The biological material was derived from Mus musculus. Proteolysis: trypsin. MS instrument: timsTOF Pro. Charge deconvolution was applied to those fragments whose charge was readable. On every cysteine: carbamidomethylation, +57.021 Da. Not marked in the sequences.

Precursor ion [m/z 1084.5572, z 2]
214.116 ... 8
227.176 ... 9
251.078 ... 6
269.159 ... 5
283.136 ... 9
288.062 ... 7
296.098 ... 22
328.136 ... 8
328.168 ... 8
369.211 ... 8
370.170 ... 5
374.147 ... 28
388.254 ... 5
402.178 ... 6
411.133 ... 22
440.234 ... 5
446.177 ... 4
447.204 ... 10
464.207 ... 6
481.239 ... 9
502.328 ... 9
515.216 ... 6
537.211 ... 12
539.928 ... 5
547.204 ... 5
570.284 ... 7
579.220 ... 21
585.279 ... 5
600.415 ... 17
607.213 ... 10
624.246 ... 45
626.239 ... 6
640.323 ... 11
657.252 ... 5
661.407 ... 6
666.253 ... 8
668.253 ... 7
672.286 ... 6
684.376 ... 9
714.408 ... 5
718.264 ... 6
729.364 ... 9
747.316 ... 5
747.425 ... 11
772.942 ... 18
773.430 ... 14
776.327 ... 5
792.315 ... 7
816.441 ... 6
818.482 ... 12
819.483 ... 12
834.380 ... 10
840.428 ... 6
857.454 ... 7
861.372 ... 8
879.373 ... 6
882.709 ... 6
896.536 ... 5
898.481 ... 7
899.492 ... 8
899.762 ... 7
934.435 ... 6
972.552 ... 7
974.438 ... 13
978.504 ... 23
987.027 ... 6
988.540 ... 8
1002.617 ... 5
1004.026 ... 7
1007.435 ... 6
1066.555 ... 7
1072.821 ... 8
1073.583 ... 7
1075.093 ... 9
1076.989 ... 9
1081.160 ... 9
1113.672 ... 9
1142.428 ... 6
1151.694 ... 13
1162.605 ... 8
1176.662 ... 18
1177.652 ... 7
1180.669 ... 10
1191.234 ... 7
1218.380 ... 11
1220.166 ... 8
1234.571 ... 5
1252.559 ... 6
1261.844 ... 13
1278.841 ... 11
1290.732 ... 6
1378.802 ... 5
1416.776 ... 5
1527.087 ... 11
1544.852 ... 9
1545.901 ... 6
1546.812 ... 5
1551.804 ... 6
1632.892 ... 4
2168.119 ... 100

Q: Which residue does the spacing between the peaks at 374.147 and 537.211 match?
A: gap=163.064; residue=tyrosine (Y); residue mass=163.063

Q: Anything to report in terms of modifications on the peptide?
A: Yes, the following: oxidation on M15.

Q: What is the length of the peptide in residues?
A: Residues: 21.

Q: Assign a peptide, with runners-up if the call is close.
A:
1) NVCYSPASISSALAM(+15.99)VLLGAK: 0.99

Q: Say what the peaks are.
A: [(214.12, "b2"), (369.21, "PASI internal"), (374.15, "b3"), (388.25, "y4"), (411.13, "CYS internal"), (537.21, "b4"), (600.42, "y6"), (607.21, "b5-NH3"), (624.25, "b5"), (772.94, "y16++"), (816.44, "y17++"), (818.48, "y8"), (819.48, "y8 13C"), (861.37, "b8-H2O"), (879.37, "b8"), (974.44, "b9-H2O"), (1002.62, "y10"), (1176.66, "y12"), (1544.85, "y16")]

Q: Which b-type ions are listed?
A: b2, b3, b4, b5 and b8.

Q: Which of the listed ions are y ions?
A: y4, y6, y8, y10, y12, y16 and y17.

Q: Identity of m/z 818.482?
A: The peak at m/z 818.482 is the ion y8, which here means the last 8 residues (AMVLLGAK), charge 1+.